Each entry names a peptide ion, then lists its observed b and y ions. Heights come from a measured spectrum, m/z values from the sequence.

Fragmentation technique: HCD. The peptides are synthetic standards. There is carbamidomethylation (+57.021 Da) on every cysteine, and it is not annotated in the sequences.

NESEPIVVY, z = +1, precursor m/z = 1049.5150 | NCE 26
244.093 19 b2
281.150 1 y2
331.125 5 b3
380.218 5 y3
460.167 28 b4
557.220 10 b5
590.355 100 y5
670.304 33 b6
719.397 3 y6
769.373 65 b7
806.429 2 y7
868.441 51 b8

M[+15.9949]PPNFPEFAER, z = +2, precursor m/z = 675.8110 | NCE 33
175.119 18 y1
245.095 10 b2
304.162 3 y2
342.148 4 b3
374.685 6 y6^2
375.199 7 y3
448.219 2 y7^2
505.241 2 y8^2
522.267 19 y4
553.767 17 y9^2
602.293 56 y10^2
603.260 5 b5
651.310 9 y5
748.362 100 y6
895.431 31 y7
1009.474 30 y8
1106.526 100 y9
1203.579 11 y10

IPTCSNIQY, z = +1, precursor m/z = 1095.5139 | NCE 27
211.144 6 b2
310.140 6 y2
312.192 3 b3
423.224 2 y3
472.222 14 b4
537.267 2 y4
559.254 13 b5
624.299 1 y5
673.297 100 b6
784.329 14 y6
786.381 83 b7
885.377 3 y7
914.440 47 b8
982.430 30 y8

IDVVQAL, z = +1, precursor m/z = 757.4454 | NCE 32
132.102 22 y1
203.139 3 y2
229.118 38 b2
328.187 100 b3
331.198 21 y3
427.255 19 b4
430.266 5 y4
555.314 9 b5
626.351 9 b6

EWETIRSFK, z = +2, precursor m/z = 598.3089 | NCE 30
147.113 22 y1
294.181 6 y2
316.129 16 b2
376.227 10 y6^2
381.213 10 y3
440.748 15 y7^2
445.172 3 b3
533.788 31 y8^2
537.314 24 y4
650.398 23 y5
751.446 66 y6
815.405 3 b6
880.489 100 y7
902.437 5 b7
1049.505 13 b8
1066.568 3 y8

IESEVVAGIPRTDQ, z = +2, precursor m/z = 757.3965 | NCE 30
147.076 4 y1
243.134 41 b2
262.103 1 y2
330.166 15 b3
429.227 5 y8^2
459.209 26 b4
519.252 3 y4
528.296 2 y10^2
558.277 19 b5
616.305 98 y5
657.345 6 b6
728.383 3 b7
729.389 15 y6
785.404 5 b8
786.410 93 y7
857.448 100 y8
898.488 1 b9
956.516 81 y9
1055.584 21 y10
1184.627 5 y11
1271.659 20 y12
1400.702 2 y13

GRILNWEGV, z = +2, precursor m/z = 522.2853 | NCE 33
118.086 34 y1
175.108 70 y2
214.130 6 b2
304.150 2 y3
327.214 5 b3
370.714 2 b6^2
435.235 2 b7^2
440.298 21 b4
554.341 70 b5
740.420 81 b6
869.463 100 b7
926.484 36 b8

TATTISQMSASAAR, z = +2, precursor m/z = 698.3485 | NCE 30
173.092 16 b2
175.119 5 y1
246.156 3 y2
274.140 7 b3
317.193 3 y3
375.187 6 b4
404.225 6 y4
475.262 7 y5
488.271 2 b5
562.294 22 y6
693.335 25 y7
821.393 21 y8
908.425 100 y9
1021.510 24 y10
1122.557 14 y11
1223.605 7 y12

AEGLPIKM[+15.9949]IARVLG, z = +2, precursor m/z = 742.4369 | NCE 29
189.123 4 y2
201.087 20 b2
258.108 89 b3
371.193 19 b4
444.293 5 y4
452.276 11 y8^2
468.245 6 b5
515.330 9 y5
557.344 100 y10^2
581.329 7 b6
598.845 12 b11^2
613.886 6 y11^2
628.414 6 y6
642.397 31 y12^2
648.379 16 b12^2
704.921 32 b13^2
706.918 6 y13^2
775.449 16 y7
903.544 18 y8
1016.628 4 y9
1113.681 90 y10

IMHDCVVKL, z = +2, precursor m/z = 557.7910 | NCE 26
132.102 5 y1
245.132 8 b2
260.197 41 y2
359.265 7 y3
378.662 1 b6^2
382.191 13 b3
435.729 100 y7^2
492.244 7 b8^2
497.218 7 b4
501.249 59 y8^2
618.364 7 y5
657.248 8 b5
733.391 19 y6
756.317 36 b6
855.385 80 b7
870.450 48 y7
983.480 4 b8
1001.491 12 y8